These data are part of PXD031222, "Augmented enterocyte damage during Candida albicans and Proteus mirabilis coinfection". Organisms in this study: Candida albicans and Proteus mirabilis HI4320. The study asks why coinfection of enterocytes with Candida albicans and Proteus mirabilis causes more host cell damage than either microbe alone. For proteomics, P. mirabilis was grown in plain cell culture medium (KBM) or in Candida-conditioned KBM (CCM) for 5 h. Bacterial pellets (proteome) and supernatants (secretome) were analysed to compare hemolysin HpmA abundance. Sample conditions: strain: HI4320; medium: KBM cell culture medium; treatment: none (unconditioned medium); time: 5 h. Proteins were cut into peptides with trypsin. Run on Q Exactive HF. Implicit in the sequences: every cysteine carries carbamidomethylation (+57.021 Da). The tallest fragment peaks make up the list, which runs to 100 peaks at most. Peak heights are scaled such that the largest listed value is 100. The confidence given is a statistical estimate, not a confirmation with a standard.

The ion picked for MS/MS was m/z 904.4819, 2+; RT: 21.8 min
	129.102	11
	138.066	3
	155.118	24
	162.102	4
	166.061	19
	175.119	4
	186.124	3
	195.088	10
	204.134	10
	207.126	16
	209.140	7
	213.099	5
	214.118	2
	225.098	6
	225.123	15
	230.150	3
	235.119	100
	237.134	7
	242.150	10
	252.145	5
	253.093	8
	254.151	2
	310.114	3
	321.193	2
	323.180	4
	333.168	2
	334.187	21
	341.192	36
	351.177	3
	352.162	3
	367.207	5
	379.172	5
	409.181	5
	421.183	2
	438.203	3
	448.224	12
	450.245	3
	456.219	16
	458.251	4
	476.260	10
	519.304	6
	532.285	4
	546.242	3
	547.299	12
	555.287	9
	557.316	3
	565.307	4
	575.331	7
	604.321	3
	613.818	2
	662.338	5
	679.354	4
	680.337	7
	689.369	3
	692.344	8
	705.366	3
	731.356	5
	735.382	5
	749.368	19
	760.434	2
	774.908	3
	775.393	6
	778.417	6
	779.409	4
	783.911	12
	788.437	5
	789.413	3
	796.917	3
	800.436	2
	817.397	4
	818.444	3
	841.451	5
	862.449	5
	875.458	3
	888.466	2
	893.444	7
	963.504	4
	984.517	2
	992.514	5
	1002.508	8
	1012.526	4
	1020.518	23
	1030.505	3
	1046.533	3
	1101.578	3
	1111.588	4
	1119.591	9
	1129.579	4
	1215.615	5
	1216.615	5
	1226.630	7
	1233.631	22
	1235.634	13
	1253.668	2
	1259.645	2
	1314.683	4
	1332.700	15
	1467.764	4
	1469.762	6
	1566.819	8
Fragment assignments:
  204.134 y2+ +GK
  341.192 y3+ +H
  456.219 y4+ +D
  555.287 y5+ +V
  692.344 y6+ +H
  749.368 y7+ +G
  862.449 y8+ +I
  963.504 y9+ +T
  1020.518 y10+ +G
  1119.591 y11+ +V
  1233.631 y12+ +N
  1332.700 y13+ +V
  1469.762 y14+ +H
  735.382 y14++
  1566.819 y15+ +P
  783.911 y15++
  242.150 b2+ +(+26.02)-SK
  476.260 b4+ +PH
  575.331 b5+ +V
  689.369 b6+ +N
  788.437 b7+ +V
  1253.668 b12+
  1467.764 b14+ +VD
  129.102 y1-H2O+
  186.124 y2-H2O+
  323.180 y3-H2O+
  438.203 y4-H2O+
  731.356 y7-H2O+
  1002.508 y10-H2O+
  1101.578 y11-H2O+
  1215.615 y12-H2O+
  1216.615 y12-NH3+
  1314.683 y13-H2O+
  774.908 y15-H2O++
  775.393 y15-NH3++
  225.123 b2-NH3+
  321.193 b3-H2O+
  458.251 b4-H2O+
  557.316 b5-H2O+
  195.088 internal-GH
  209.140 internal-HV-CO
  214.118 internal-VN
  225.098 internal-DH-CO
  235.119 internal-PH
  237.134 internal-HV
  253.093 internal-DH
  310.114 internal-DHG
  334.187 internal-PHV
  351.177 internal-HVN
  352.162 internal-HVD
  409.181 internal-GHVD
  450.245 internal-HVNV
  547.299 internal-PHVNV
  604.321 internal-PHVNVG
Candidates, best first:
#1 (+26.02)-SKPHVNVGTIGHVDHGK, probability 75%
#2 none of these, probability 25%
Measured neutral mass: 1806.949 Da